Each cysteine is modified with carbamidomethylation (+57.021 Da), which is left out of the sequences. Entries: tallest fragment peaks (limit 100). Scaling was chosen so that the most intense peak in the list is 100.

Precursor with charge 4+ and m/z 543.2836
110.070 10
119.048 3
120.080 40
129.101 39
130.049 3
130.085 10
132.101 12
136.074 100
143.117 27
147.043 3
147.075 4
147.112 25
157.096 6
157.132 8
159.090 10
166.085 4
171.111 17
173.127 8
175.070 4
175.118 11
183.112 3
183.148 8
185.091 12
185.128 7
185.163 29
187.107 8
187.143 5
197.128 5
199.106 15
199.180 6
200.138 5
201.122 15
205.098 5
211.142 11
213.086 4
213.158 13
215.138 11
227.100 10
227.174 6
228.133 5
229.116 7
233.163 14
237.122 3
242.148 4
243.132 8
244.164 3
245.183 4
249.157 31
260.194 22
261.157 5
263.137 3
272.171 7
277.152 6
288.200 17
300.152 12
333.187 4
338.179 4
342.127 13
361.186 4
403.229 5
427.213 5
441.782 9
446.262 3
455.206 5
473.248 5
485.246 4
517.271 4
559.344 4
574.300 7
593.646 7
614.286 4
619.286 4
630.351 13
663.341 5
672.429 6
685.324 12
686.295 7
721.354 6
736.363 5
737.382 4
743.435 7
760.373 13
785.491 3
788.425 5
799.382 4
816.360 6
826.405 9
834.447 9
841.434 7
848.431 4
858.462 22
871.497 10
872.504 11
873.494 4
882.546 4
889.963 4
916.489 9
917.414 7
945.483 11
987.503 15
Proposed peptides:
  YLDPPLHEFLPTKDEDIK: confident, 99%
Modifications: none; Calculated monoisotopic mass: 2169.0994 Da; Precursor mass error: +2.7 ppm; Matched intensity: 34%; Residues the ladder does not order: Y1-L2, P5-L6, H7-L10, T12-K13, D14-D16
Interpreted peaks: 110.070: imm(H), 120.080: imm(F), 129.101: y1-H2O+, 130.085: y1-NH3+, 136.074: imm(Y), 147.112: y1+, 249.157: a2+, 260.194: y2+, 277.152: b2+, 473.248: y8++, 593.646: y15+++, 619.286: y5+, 686.295: int PTKDED, 736.363: y12++, 841.434: y14++, 848.431: y7+, 889.963: y15++, 945.483: y8+

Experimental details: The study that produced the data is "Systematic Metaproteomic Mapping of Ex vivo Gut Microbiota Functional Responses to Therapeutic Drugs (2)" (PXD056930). Conditions of this sample: organism: human gut metagenome; material: feces (ex vivo cultured gut microbiota). Enzyme: trypsin. Setup: Orbitrap Exploris 480, HCD.